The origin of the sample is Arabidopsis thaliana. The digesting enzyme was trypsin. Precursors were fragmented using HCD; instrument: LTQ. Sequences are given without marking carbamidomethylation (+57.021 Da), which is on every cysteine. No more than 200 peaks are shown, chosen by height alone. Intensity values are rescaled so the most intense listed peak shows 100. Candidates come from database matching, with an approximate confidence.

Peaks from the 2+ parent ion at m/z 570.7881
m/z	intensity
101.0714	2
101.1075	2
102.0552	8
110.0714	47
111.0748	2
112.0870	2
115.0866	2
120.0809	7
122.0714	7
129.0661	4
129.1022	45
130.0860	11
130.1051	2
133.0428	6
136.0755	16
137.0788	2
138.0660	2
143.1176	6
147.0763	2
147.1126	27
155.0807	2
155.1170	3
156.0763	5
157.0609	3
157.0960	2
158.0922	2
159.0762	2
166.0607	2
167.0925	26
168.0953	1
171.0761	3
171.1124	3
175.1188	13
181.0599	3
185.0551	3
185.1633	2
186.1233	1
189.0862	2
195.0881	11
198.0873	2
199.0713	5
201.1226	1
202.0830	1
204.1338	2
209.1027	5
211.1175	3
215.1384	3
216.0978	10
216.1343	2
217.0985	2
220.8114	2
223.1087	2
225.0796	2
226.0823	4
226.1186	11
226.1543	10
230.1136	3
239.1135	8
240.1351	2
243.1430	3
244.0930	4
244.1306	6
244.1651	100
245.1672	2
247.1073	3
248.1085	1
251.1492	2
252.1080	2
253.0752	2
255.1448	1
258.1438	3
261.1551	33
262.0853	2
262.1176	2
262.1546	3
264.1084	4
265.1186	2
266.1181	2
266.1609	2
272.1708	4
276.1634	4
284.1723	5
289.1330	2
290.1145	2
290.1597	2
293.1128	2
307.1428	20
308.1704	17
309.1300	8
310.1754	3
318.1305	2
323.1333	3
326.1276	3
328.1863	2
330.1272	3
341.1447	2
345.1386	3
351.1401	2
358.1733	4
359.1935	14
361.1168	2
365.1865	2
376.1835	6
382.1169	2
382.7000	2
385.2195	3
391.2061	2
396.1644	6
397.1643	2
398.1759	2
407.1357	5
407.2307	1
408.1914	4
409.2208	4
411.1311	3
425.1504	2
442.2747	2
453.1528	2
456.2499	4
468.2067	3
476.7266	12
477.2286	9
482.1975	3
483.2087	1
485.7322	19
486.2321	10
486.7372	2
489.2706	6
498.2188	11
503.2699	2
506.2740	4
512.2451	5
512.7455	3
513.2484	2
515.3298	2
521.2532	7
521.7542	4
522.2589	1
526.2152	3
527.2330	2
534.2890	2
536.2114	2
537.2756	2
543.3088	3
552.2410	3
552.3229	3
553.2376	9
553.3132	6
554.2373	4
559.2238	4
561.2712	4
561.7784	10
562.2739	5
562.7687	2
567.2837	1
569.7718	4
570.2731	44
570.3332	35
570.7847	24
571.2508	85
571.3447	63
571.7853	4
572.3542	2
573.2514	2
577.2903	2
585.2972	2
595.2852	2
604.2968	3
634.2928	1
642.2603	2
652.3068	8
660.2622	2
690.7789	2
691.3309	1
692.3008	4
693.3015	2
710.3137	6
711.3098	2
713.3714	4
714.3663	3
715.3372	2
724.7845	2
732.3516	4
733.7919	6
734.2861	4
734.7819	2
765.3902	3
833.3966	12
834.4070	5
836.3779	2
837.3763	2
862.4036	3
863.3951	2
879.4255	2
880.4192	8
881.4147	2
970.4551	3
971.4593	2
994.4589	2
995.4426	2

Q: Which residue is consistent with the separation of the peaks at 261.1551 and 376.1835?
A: The separation is 115.0284, consistent with aspartate (D) at residue mass 115.0269.

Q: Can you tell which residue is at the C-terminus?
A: Lysine, K.

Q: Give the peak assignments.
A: y1 +K 147.1126 | y2 +N 261.1551 | y3 +D 376.1835 | y4 +I 489.2706 | y5 +D 604.2968 | y6 +Q 732.3516 | y7 +T 833.3966 | y8 +H 970.4551 | y8++ 485.7322 | y9++ +A 521.2532 | b2 +VA 171.1124 | b3 +H 308.1704 | b4 +T 409.2208 | b5 +Q 537.2756 | b6 +D 652.3068 | b7 +I 765.3902 | b8 +D 880.4192 | b9 +N 994.4589 | y1-H2O 129.1022 | y1-NH3 130.0860 | y2-H2O 243.1430 | y2-NH3 244.1306 | y3-H2O 358.1733 | y6-NH3 715.3372 | y7-H2O++ 408.1914 | y8-H2O++ 476.7266 | y9-H2O++ 512.2451 | b3-H2O 290.1597 | b4-H2O 391.2061 | b6-H2O 634.2928 | b8-H2O 862.4036 | b8-NH3 863.3951 | a2 143.1176 | precursor-H2O++ 561.7784 | precursor++ 570.7847 | internal TQD 345.1386 | internal HTQD 482.1975 | Imm-Q 101.0714 | Imm-K 101.1075 | Imm-H 110.0714 | Imm-H iso1 111.0748 | y1-H2O iso1 130.1051 | y8-H2O++ iso1 477.2286 | y8++ iso1 486.2321 | y8++ iso2 486.7372 | y9-H2O++ iso1 512.7455 | y9-H2O++ iso2 513.2484 | y9++ iso1 521.7542 | y9++ iso2 522.2589 | y7 iso1 834.4070 | b8 iso1 881.4147 | y8 iso1 971.4593

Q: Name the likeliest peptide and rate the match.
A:
  VAHTQDIDNK (confidence 99%)

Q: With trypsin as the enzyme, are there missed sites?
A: It has none.